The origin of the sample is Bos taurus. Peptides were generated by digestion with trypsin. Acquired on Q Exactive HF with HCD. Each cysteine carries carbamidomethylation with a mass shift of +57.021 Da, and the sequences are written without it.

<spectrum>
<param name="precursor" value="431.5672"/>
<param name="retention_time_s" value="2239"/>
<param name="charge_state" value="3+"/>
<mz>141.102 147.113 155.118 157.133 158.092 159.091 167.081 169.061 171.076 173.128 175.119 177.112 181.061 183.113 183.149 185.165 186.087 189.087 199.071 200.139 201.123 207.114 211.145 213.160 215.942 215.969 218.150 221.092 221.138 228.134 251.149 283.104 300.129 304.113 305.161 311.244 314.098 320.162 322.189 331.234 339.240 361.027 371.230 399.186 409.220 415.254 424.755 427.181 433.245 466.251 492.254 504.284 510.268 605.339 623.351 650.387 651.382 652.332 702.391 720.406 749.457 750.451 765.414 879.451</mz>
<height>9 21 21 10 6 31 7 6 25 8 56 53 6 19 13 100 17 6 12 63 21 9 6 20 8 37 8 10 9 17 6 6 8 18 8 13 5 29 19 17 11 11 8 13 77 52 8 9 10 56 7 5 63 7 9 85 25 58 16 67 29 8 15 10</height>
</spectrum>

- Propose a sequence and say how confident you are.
  - ESDIKPLTSFR | 99%

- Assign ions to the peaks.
  158.092: y1-NH3, 175.119: y1, 189.087: a2, 199.071: b2-H2O, 304.113: a3, 305.161: y2-NH3, 314.098: b3-H2O, 322.189: y2, 339.240: int IKP, 409.220: y3, 424.755: y7 2+, 427.181: b4-H2O, 492.254: y4-H2O, 510.268: y4, 605.339: y5-H2O, 623.351: y5, 652.332: b6-H2O, 702.391: y6-H2O, 720.406: y6, 765.414: b7-H2O

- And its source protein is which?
  Delta(14)-sterol reductase LBR (LBR, A0AAA9TNW6), residues 69 to 79.

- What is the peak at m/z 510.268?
  The ion observed at m/z 510.268 is y4. It represents the last 4 residues (TSFR), charge 1+.

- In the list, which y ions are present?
  y1, y2, y3, y4, y5, y6 and y7.